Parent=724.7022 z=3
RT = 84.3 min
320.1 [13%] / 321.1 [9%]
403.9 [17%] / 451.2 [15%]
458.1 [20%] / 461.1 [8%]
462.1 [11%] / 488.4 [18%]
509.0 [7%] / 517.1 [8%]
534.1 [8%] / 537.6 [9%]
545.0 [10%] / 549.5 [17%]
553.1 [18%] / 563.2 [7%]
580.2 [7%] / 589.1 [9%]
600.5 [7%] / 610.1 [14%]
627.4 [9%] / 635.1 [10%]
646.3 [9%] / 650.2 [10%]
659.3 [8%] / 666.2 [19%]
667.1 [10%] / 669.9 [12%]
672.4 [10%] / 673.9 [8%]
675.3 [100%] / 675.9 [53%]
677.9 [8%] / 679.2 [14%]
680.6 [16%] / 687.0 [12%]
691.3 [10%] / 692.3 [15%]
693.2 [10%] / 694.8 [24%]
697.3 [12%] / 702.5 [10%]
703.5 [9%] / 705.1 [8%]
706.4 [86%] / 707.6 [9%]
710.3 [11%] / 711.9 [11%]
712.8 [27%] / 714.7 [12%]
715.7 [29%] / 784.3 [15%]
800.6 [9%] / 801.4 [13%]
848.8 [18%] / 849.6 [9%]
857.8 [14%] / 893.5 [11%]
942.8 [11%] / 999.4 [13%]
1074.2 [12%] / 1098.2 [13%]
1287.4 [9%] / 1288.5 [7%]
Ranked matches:
1. (+304.21)-TGM(+15.99)SSPDFDNQTLAVLR | very likely
Mods: a TMTpro tag on the N-terminus and oxidation on M3
Calculated mass: 2171.0853 Da
Mass error: -0.3 ppm
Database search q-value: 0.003
Precursor neutral mass: 2171.085 Da
Annotation:
* 694.8 = y12++
* 458.1 = y4
* 553.1 = y5-H2O
* 848.8 = b13-H2O++
* 784.3 = b5
* 679.2 = b4-H2O
* 857.8 = b13++
* 610.1 = b3
* 999.4 = b16++
* 801.4 = b12++
* 697.3 = b4
* 687.0 = b10++
* 893.5 = b14++
* 942.8 = b15++
* 672.4 = y6
* 589.1 = y10++
* 646.3 = y11++
* 677.9 = b10-H2O++
* 563.2 = b8-H2O++

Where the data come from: This sample is of Homo sapiens origin. Anti-FLAG M2 immunoprecipitation from THP-1 lysates, on-bead LysC/trypsin digestion, TMTpro 16-plex labelling, high-pH reversed-phase fractionation into superfractions; nanoAcquity UPLC, 50 cm EasySpray column, Orbitrap Fusion Lumos SPS-MS3. The sample: strain: THP-1; material: cells, anti-FLAG immunoprecipitate; treatment: anti-FLAG pull-down; mixed bait: parental, FLAG-KANSL2, FLAG-KANSL3, FLAG-KAT8. The proteins were cleaved with trypsin. Instrument: Orbitrap Fusion Lumos, CID. MS2 resolution: low (0.5 m/z tolerance).